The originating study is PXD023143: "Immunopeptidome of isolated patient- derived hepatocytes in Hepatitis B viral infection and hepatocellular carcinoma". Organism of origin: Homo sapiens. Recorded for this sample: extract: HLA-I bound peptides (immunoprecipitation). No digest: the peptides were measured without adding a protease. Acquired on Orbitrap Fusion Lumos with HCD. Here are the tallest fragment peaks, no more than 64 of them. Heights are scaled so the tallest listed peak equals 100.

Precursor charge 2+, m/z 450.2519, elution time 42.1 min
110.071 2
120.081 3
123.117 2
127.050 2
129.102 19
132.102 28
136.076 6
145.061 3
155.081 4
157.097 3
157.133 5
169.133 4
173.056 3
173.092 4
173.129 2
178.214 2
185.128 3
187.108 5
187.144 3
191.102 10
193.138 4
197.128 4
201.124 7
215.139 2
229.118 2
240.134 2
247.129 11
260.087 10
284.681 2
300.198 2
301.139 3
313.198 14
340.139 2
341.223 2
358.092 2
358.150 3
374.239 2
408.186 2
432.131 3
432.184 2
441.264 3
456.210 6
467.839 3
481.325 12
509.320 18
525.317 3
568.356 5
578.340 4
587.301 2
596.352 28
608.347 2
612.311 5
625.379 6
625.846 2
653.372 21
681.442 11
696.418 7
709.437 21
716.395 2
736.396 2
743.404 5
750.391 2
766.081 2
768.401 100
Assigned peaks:
- 132.10: y1
- 247.13: y2
- 587.30: y6
- 743.40: y7
- 157.10: b2
- 313.20: b3
- 509.32: b5
- 596.35: b6
- 653.37: b7
- 768.40: b8
- 229.12: y2-H2O
- 578.34: b6-H2O
- 750.39: b8-H2O
- 129.10: a2
- 481.33: a5
- 568.36: a6
- 625.38: a7
- 127.05: int SG-H2O
- 145.06: int SG
- 169.13: int PV-CO
- 173.06: int GD
- 187.11: int VS
- 197.13: int PV
- 260.09: int SGD
- 456.21: int PVSGD
Likeliest peptide: GVRPVSGDL
Estimated probability: 0.99
Elemental formula: C38H66N12O13 | Precursor error: +2.2 ppm | From protein: Inner nuclear membrane protein Man1 (LEMD3, Q9Y2U8)